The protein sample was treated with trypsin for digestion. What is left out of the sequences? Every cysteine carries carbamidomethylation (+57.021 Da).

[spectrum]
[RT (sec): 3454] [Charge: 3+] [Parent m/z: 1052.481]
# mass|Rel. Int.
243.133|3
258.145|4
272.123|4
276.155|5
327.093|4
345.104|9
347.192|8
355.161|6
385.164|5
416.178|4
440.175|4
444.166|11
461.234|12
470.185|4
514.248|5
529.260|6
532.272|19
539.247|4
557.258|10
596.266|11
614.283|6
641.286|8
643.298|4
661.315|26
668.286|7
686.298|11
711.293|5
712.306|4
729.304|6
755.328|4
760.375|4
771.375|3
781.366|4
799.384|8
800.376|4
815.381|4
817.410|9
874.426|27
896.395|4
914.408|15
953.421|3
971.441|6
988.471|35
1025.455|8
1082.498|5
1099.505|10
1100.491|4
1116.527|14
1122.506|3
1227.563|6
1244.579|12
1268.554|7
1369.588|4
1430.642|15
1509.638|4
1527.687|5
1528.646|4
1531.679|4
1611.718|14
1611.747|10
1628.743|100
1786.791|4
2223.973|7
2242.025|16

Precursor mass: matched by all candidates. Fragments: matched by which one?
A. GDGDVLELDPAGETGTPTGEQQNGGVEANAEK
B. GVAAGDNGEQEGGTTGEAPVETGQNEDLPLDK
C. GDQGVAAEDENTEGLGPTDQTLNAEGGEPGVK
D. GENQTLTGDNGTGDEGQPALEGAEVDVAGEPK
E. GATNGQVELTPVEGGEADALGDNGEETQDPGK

Answer: A

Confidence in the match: 0.99
Matched peaks: 276.155 y2; 347.192 y3; 461.234 y4; 532.272 y5; 661.315 y6; 760.375 y7; 817.410 y8; 874.426 y9; 988.471 y10; 1116.527 y11; 1244.579 y12; 1430.642 y14; 1531.679 y15; 1628.743 y16; 1786.791 y18; 2242.025 y23; 345.104 b4; 444.166 b5; 557.258 b6; 686.298 b7; 799.384 b8; 914.408 b9; 1082.498 b11; 1268.554 b13; 1369.588 b14; 1527.687 b16; 258.145 y2-18; 643.298 y6-18; 800.376 y8-17; 971.441 y10-17; 1099.505 y11-17; 1227.563 y12-17; 614.283 y12-17^2; 1611.718 y16-17; 2223.973 y23-18; 327.093 b4-18; 539.247 b6-18; 668.286 b7-18; 781.366 b8-18; 896.395 b9-18; 416.178 a5; 529.260 a6; 243.133 int LE; 272.123 int GDV; 355.161 int PAGE; 641.286 int PTGEQQ